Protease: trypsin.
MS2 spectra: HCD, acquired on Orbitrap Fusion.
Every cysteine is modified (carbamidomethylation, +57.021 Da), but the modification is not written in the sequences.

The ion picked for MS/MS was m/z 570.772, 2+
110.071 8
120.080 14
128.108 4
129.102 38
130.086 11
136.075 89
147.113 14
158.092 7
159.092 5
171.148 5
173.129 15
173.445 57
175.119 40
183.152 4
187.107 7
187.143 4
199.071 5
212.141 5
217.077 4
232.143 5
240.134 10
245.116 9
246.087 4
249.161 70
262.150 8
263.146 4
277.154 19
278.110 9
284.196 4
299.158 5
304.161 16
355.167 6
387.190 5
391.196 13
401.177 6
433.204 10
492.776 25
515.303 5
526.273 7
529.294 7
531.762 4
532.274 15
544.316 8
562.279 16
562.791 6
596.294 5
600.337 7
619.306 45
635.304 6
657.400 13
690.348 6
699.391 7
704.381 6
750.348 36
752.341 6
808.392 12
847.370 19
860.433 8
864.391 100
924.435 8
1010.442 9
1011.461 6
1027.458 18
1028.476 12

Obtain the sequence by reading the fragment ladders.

In neutral form, the 2+ precursor at m/z 570.772 has a mass of 1139.529 Da.

The y ions, taken from the C-terminus, build up from water plus a proton (19.018):
y1 175.119: +156.101 = R
y2 304.161: +129.042 = E
y3 433.204: +129.043 = E
y4 532.274: +99.070 = V
y5 619.306: +87.032 = S
y6 750.348: +131.042 = M
y7 864.391: +114.043 = N
y8 1027.458: +163.067 = Y
From the last y ion to the whole peptide (MH+): 113.08 = L/I

Series: b; read from: N-terminus; start: a proton (1.007):
b2 277.154: +276.147 = possibly L/I + Y (order not shown)
b3 391.196: +114.042 = N

Matched to LYNMSVEER, 1139.528 Da calc. Note that the steps do not separate L from I.

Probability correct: 0.99
Fragment matches: 136.08 [immonium Y], 158.09 [y1-NH3], 175.12 [y1], 187.11 [SV internal], 249.16 [a2], 277.15 [b2], 304.16 [y2], 391.20 [b3], 433.20 [y3], 532.27 [y4], 619.31 [y5], 750.35 [y6], 847.37 [y7-NH3], 864.39 [y7], 1010.44 [y8-NH3], 1027.46 [y8]